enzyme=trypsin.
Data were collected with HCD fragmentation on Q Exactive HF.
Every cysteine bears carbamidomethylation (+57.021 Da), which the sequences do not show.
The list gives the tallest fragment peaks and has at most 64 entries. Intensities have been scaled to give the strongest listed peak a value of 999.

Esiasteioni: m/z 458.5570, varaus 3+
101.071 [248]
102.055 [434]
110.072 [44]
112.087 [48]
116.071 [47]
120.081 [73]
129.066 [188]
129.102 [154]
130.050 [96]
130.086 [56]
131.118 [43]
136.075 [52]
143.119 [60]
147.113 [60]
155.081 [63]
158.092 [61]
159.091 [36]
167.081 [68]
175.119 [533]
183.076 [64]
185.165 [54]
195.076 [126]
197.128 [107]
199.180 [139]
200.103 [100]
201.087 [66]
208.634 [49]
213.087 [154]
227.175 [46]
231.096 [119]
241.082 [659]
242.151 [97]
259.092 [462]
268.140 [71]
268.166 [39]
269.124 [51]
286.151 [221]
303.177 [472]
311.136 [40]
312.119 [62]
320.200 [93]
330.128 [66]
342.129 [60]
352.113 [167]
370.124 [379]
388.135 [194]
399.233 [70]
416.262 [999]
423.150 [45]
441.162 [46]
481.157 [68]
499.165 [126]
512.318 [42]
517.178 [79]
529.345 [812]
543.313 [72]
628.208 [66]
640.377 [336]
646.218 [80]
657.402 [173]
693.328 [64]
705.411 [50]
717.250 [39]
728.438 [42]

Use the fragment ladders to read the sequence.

Precursor record: m/z 458.5570 | charge 3+ | neutral mass 1372.649 Da.

From the C-terminus, the y series, with water plus one proton (19.018) as its origin:
y1 175.119: +156.101 = R
y2 303.177: +128.058 = Q
y3 416.262: +113.085 = L/I
y4 529.345: +113.083 = L/I
y5 657.402: +128.057 = Q
y6 728.438: +71.036 = A
What is left from the last y ion to MH+: 645.22 = a stretch that the mass alone does not identify

b ions read from the N-terminal end; the starting point is a proton (1.007):
b2 259.092: +258.085 = tentatively E + E
b3 388.135: +129.043 = E
b4 517.178: +129.043 = E
b5 646.218: +129.040 = E
b6 717.250: +71.032 = A

From these steps alone: [258.085 Da]EEEAQLLQR. L stands for leucine or isoleucine, which have the same mass.

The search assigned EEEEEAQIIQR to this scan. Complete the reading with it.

EE accounts for the 258.085 gap (calc. 258.085).
Whole peptide: calculated 1372.647 Da, measured 1372.649.

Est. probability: 99%
Matched peaks:
* 175.12 = y1 +R
* 303.18 = y2 +Q
* 416.26 = y3 +I
* 208.63 = y3++
* 529.35 = y4 +I
* 657.40 = y5 +Q
* 728.44 = y6 +A
* 259.09 = b2 +EE
* 388.14 = b3 +E
* 517.18 = b4 +E
* 646.22 = b5 +E
* 717.25 = b6 +A
* 158.09 = y1-NH3
* 286.15 = y2-NH3
* 399.23 = y3-NH3
* 512.32 = y4-NH3
* 640.38 = y5-NH3
* 241.08 = b2-H2O
* 370.12 = b3-H2O
* 499.17 = b4-H2O
* 628.21 = b5-H2O
* 102.06 = a1
* 231.10 = a2
* 183.08 = internal EA-H2O
* 199.18 = internal II-CO
* 200.10 = internal AQ
* 201.09 = internal EA
* 227.18 = internal II
* 242.15 = internal QI
* 312.12 = internal EEA-H2O
* 330.13 = internal EEA
* 101.07 = imm. Q
* 112.09 = imm. R-NH3